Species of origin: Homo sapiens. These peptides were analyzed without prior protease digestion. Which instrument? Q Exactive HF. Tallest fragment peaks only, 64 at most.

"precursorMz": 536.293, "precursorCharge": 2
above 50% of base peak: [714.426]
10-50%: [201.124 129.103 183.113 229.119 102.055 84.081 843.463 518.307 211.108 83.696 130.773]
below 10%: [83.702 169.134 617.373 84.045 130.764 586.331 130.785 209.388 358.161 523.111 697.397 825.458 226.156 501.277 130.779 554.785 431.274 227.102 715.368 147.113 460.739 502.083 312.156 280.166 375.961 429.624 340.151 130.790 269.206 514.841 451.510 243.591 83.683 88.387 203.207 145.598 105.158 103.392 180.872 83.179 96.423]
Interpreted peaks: 147.11 y1+ +K; 431.27 y3+ +RQ; 518.31 y4+ +S; 617.37 y5+ +V; 714.43 y6+ +P; 843.46 y7+ +E; 229.12 b2+ +EV; 358.16 b3+ +E; 129.10 y1-H2O+; 501.28 y4-NH3+; 697.40 y6-NH3+; 825.46 y7-H2O+; 211.11 b2-H2O+; 340.15 b3-H2O+; 102.06 a1+; 201.12 a2+; 227.10 internal EP; 84.05 immonium E-H2O; 84.08 immonium K-NH3
Candidate: EVEPVSRQK
Probability correct: 99%
Mods: none | Calculated mass: 1070.5720 Da | Bonds covered: 6 of 8 | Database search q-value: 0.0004 | Protein match: Ergosterol biosynthetic protein 28 homolog (ERG28, Q9UKR5) | Species: Homo sapiens | Residues the ladder does not order: E1-V2, R7-Q8